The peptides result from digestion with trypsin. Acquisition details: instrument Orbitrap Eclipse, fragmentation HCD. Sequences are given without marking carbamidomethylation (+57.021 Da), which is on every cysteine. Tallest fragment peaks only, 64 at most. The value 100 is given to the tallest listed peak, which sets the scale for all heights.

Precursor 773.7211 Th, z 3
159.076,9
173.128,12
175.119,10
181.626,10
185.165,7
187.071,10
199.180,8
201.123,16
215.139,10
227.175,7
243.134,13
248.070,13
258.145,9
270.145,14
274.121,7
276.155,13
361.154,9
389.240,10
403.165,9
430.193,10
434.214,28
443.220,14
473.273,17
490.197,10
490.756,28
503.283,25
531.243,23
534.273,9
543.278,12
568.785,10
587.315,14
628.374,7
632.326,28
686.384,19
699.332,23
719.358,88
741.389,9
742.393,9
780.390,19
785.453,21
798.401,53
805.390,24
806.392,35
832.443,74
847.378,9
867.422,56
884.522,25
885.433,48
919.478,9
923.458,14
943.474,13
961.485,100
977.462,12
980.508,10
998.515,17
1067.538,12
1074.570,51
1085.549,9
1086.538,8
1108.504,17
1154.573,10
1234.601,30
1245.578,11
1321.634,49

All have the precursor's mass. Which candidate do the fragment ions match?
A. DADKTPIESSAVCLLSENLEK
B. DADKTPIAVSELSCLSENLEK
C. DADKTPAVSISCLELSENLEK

Candidate C, DADKTPAVSISCLELSENLEK.

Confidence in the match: 99%
Interpreted peaks: 159.076 a2+ | 173.128 internal SI-CO | 187.071 b2+ | 201.123 internal SI | 215.139 internal LE-CO | 243.134 internal LE | 248.070 internal SC | 258.145 y2-H2O+ | 270.145 internal TPA | 274.121 internal CL | 276.155 y2+ | 361.154 internal ISC | 389.240 y3+ | 403.165 internal CLE | 430.193 b4+ | 434.214 b9-H2O++ | 443.220 b9++ | 490.197 internal SCLE | 490.756 b10-H2O++ | 503.283 y4+ | 531.243 b5+ | 534.273 b11-H2O++ | 543.278 b11++ | 632.326 y5+ | 699.332 b7+ | 719.358 y6+ | 780.390 b8-H2O+ | 798.401 b8+ | 832.443 y7+ | 867.422 b9-H2O+ | 885.433 b9+ | 943.474 y8-H2O+ | 961.485 y8+ | 980.508 b10-H2O+ | 998.515 b10+ | 1067.538 b11-H2O+ | 1074.570 y9+ | 1085.549 b11+ | 1234.601 y10+ | 1245.578 b12+ | 1321.634 y11+